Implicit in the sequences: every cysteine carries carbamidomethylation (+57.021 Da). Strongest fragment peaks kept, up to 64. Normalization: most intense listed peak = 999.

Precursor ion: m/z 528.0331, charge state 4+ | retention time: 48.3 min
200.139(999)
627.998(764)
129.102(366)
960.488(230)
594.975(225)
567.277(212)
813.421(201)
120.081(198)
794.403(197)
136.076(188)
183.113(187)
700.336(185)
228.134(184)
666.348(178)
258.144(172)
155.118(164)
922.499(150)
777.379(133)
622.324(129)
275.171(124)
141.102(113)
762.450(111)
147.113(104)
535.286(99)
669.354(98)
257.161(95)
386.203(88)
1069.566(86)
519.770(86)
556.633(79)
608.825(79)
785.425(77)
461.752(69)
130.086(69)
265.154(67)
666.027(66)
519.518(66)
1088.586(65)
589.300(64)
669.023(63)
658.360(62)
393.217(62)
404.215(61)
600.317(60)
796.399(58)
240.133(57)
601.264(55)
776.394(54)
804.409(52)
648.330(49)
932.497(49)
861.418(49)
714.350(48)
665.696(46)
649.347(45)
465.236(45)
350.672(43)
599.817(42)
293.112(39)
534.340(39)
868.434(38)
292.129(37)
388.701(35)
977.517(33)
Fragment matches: 147.113 = y1 +K; 275.171 = y2 +Q; 404.215 = y3 +E; 567.277 = y4 +Y; 666.348 = y5 +V; 794.403 = y6 +Q; 922.499 = y7 +K; 461.752 = y7^2; 1069.566 = y8 +F; 535.286 = y8^2; 556.633 = y13^3; 594.975 = y14^3 +D; 627.998 = y15^3 +V; 665.696 = y16^3 +I; 228.134 = b2 +NI; 813.421 = b7; 658.360 = b11^2; 129.102 = y1-H2O; 130.086 = y1-NH3; 257.161 = y2-H2O; 258.144 = y2-NH3; 386.203 = y3-H2O; 648.330 = y5-H2O; 776.394 = y6-H2O; 777.379 = y6-NH3; 388.701 = y6-H2O^2; 932.497 = y15-H2O^2; 796.399 = b7-NH3; 200.139 = a2; 785.425 = a7; 293.112 = int YE; 120.081 = immonium F; 136.076 = immonium Y; 666.027 = y16^3+i
Best match: NIVDRTNNLFKQVYEQK [confident]
Modifications: none; Formula: C93H149N27O29; Theoretical neutral mass: 2108.1015 Da; Share of listed intensity explained: 70%; From protein: Transcription initiation factor IIB (GTF2B, Q00403); Taxon: Homo sapiens; Stretches of unproven order: R5-N7, N8-L9

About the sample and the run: Sample organism: Homo sapiens. Digest: trypsin. Fragmentation by HCD.